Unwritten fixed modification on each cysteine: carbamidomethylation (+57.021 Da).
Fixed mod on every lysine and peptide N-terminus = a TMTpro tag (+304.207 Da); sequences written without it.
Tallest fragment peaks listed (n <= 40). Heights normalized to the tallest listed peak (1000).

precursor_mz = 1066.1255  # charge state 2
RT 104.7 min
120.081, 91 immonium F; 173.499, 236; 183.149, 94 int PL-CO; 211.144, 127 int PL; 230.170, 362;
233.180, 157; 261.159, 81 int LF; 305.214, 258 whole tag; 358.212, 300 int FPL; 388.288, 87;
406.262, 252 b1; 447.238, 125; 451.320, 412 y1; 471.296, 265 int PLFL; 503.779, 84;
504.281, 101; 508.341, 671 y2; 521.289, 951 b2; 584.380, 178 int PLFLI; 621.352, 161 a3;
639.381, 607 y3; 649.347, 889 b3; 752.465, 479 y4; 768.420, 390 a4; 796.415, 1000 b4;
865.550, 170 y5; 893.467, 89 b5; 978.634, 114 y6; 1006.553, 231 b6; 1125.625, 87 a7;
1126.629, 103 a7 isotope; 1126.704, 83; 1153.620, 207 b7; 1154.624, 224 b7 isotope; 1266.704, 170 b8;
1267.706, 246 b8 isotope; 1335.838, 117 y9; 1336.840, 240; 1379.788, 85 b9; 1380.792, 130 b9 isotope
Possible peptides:
  TDQFPLFLIIMGK	99%
Mass error: -2.0 ppm
Matched intensity: 86%
Bond coverage: 12 of 12
Source protein: FAS-associated factor 1 (Faf1, Q924K2)
Species: Rattus norvegicus
Measured neutral mass: 2130.236 Da
Stretches of unproven order: none

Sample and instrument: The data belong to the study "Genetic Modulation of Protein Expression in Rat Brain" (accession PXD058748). Taxonomy: Rattus norvegicus. Conditions of this sample: material: whole brain. Proteins were digested with trypsin. Instrument and fragmentation method: Orbitrap Fusion, HCD.